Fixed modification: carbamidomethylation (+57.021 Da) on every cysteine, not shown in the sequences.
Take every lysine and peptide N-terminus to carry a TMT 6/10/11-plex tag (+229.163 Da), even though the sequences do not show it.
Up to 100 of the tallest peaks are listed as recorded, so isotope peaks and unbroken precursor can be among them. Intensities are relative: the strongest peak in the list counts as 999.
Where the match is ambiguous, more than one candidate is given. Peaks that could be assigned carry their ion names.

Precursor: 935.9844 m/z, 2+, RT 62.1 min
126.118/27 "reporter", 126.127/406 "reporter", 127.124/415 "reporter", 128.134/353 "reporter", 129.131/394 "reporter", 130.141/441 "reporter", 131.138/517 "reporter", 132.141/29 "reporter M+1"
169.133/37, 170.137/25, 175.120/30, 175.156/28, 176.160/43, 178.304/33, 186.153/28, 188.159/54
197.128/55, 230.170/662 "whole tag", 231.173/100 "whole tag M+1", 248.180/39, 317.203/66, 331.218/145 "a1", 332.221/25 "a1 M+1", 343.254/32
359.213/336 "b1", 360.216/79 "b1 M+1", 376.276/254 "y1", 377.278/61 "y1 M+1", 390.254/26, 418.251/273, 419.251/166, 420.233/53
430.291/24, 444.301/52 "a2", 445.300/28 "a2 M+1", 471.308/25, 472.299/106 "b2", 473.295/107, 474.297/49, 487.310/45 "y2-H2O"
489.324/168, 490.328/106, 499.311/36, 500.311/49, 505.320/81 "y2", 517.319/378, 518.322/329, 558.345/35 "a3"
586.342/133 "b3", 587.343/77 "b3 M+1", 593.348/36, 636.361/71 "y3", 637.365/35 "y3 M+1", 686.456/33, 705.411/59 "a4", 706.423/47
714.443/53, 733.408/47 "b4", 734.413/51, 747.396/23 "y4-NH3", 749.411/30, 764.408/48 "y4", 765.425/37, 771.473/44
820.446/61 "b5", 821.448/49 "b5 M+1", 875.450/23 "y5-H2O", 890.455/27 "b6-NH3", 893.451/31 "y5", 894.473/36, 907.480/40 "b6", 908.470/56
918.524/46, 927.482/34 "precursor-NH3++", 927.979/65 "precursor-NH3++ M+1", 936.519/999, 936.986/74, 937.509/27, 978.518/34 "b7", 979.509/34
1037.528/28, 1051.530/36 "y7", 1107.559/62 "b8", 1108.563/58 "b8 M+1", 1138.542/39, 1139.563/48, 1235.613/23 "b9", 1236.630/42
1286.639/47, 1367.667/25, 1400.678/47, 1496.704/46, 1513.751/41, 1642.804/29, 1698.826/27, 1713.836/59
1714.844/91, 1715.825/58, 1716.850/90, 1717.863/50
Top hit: ELNFSSAEQMEK
Certainty: very strong
Could also be: -
PTMs: only the fixed ones
Mass error: -0.3 ppm
Intensity explained: 55%
Bond coverage: 11 of 11
Protein's organism: Mus musculus
Order taken from the database: none

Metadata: The study's record names Homo sapiens and Mus musculus. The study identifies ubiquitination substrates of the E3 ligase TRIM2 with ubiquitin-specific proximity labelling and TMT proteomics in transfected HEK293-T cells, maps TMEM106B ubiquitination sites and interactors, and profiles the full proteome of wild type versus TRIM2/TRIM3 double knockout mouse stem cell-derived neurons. Experimental condition: method: TMT isobaric labelling, high pH reversed-phase fractionation, nanoLC-MS/MS DDA; fraction: fraction 10. Digestion was done with trypsin. The method of fragmentation was HCD.